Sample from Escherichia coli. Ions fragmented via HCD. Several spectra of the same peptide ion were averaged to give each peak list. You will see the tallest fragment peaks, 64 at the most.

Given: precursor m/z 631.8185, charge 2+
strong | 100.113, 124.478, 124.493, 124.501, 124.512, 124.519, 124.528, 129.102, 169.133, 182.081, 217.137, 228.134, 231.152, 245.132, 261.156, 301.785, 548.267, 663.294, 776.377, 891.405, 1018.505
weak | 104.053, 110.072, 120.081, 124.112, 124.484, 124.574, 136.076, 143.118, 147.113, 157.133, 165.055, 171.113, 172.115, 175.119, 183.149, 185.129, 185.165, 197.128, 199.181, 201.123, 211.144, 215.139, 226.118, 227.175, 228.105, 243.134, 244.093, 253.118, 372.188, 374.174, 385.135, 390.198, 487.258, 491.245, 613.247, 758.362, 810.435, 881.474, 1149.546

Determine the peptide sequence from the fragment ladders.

A precursor at m/z 631.8185 with charge 2+ means a neutral mass of 1261.622 Da.

Take water plus a proton (19.018) as the start and read the y series from the C-terminus:
y1 147.113: +128.095 = K
y2 261.156: +114.043 = N
y3 390.198: +129.042 = E
y4 491.245: +101.047 = T
y5 548.267: +57.022 = G
y6 663.294: +115.027 = D
y7 776.377: +113.083 = L/I
y8 891.405: +115.028 = D
y9 1018.505: +127.100 = L/I(+14.02)
y10 1149.546: +131.041 = M
End of the y ladder to MH+: 113.08 = L/I

b series (read from the N-terminus; start 1.007, a proton):
b2 245.132: +244.125 = perhaps F + P, or L/I + M (order unknown)
b4 487.258: +242.126 = perhaps E + L/I, or K + N (order unknown)

Matched to IMI(me)DLDGTENK, 1261.622 Da calc. Telling L from I takes more than these masses.

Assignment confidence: near certain
Annotation: 147.113 = y1 +K, 261.156 = y2 +N, 390.198 = y3 +E, 491.245 = y4 +T, 548.267 = y5 +G, 663.294 = y6 +D, 776.377 = y7 +L, 891.405 = y8 +D, 1018.505 = y9 +I(me), 1149.546 = y10 +M, 245.132 = b2 +IM, 487.258 = b4 +I(me)D, 129.102 = y1-H2O, 372.188 = y3-H2O, 758.362 = y7-H2O, 217.137 = a2, 215.139 = I(me)D-CO internal, 243.134 = I(me)D internal, 244.093 = EN internal, 374.174 = MI(me)D internal, 104.053 = Imm-M